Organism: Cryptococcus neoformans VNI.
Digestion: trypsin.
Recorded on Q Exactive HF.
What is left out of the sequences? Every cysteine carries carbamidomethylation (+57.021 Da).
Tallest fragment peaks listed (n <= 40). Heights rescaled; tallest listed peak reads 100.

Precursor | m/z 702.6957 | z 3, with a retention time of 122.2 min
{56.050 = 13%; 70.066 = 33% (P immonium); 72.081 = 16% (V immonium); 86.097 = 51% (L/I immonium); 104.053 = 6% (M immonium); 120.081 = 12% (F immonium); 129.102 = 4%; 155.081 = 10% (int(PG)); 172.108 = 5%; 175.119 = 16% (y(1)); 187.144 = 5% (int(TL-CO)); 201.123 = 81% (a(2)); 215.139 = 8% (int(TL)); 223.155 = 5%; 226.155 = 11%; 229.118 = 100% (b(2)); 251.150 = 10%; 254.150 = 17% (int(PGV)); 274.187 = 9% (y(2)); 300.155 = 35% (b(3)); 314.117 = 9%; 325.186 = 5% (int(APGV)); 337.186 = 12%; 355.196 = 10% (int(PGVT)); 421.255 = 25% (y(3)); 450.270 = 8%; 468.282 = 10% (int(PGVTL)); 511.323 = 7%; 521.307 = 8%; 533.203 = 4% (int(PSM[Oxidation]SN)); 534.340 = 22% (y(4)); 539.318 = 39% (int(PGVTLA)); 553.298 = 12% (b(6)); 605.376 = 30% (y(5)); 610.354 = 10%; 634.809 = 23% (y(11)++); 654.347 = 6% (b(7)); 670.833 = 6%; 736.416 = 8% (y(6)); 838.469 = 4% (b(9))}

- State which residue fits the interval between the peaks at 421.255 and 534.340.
  Delta = 113.085; match: leucine or isoleucine (L/I) (residue mass 113.084).

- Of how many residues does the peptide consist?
  It has 20 residues.

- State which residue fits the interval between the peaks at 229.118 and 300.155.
  The distance between the peaks is 71.037, which fits the residue mass of alanine (A), 71.037.

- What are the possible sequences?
  DIAPGVTLAPSM[Oxidation]SNMALFVR [high, 95%]

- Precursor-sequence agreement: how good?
  The expected m/z is 702.6956, making the error +0.2 ppm.

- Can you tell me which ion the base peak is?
  Ion b(2) is the peak at m/z 229.118: the first 2 residues (DI), charge 1+.

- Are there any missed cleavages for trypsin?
  None.